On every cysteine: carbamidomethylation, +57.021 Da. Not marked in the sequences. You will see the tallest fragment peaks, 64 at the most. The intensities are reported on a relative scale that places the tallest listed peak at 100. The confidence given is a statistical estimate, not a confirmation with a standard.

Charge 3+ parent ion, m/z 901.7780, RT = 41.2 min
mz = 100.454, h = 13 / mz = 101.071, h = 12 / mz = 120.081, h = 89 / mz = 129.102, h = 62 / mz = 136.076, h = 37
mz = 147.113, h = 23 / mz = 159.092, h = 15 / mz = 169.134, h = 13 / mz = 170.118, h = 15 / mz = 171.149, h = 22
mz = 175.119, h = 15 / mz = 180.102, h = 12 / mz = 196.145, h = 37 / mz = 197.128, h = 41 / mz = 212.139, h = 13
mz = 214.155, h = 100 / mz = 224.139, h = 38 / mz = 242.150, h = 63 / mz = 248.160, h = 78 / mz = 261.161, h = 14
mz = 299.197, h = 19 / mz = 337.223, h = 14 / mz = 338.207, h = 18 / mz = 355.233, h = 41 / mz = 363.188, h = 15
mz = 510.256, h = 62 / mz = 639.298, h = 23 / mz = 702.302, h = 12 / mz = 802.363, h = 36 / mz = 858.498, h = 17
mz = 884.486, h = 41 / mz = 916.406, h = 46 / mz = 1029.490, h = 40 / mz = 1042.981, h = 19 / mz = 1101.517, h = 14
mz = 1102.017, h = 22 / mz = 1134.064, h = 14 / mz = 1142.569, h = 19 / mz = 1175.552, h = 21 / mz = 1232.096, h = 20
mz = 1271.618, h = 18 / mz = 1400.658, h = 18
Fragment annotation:
101.071: a1
120.081: Imm-F
129.102: y1-H2O
136.076: Imm-Y
147.113: y1
214.155: a2
224.139: b2-H2O
242.150: b2
248.160: y2
261.161: int. LF
337.223: b3-H2O
338.207: b3-NH3
355.233: b3
363.188: y3
510.256: y4
639.298: y5
802.363: y6
916.406: y7
1029.490: y8
1101.517: y19²⁺
1102.017: y19²⁺+i
1142.569: y9
1271.618: y10
1400.658: y11
Possible sequences:
  QLLFTQGSGENKEEIINYEFDTK (0.99)
PTMs: none; Monoisotopic mass: 2702.3075 Da; Mass error: +1.7 ppm; Explained intensity: 72%; Cleavages seen: 14 of 22; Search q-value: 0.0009; Neutral mass: 2702.312 Da; Cleavage: one end was not made by the enzyme; Order not fixed by the main ion series: Q1-L2, T5-K12

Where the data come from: The sample was sourced from Mus musculus. Sample details: strain: NIH3T3; material: cell lysate; extract: biotinylated 20(S)-hydroxycholesterol probe pulldown. Enzyme used for proteolysis: trypsin. Method used for fragmentation: HCD.